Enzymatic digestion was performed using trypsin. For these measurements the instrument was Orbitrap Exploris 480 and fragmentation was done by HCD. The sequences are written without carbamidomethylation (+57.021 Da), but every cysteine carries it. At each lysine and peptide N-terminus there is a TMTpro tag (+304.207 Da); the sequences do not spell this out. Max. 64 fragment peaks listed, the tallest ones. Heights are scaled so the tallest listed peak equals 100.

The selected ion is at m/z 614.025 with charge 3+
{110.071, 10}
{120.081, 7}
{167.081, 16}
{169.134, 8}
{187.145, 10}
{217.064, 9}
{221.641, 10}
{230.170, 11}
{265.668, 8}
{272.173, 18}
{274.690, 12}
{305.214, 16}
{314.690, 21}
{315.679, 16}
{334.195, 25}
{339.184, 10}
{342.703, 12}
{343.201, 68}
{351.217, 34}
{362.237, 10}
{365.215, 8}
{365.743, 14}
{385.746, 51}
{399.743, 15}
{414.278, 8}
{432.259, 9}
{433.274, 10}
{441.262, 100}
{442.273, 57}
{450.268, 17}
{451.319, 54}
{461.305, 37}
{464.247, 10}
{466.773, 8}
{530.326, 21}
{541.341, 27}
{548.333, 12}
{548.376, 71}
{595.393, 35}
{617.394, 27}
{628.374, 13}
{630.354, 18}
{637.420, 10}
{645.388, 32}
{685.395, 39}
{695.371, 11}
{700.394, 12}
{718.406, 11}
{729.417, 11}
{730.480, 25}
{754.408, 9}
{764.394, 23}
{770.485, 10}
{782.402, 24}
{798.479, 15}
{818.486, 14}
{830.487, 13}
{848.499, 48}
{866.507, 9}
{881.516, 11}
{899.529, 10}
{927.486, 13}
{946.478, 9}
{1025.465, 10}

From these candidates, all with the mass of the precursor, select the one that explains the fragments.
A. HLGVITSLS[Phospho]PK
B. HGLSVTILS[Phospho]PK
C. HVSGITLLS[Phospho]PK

Option C. Compare the matched b and y ions: 6 for A, 10 for B and 15 for C.

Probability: 99%
Marked peaks: {"441.26": "b6-H2O 2+", "548.38": "y2", "343.20": "b4 2+", "442.27": "b1", "451.32": "y1", "685.40": "b4", "617.39": "y3-H3PO4", "541.34": "b2", "334.20": "b4-H2O 2+", "730.48": "y4-H3PO4", "314.69": "b3 2+", "450.27": "b6 2+", "305.21": "intact tag", "798.48": "b5", "399.74": "b5 2+", "365.74": "y4-H3PO4 2+", "628.37": "b3", "274.69": "y2 2+", "695.37": "b10 2+", "881.52": "b6-H2O", "221.64": "b1 2+", "899.53": "b6", "110.07": "imm(H)", "770.49": "a5", "414.28": "a1"}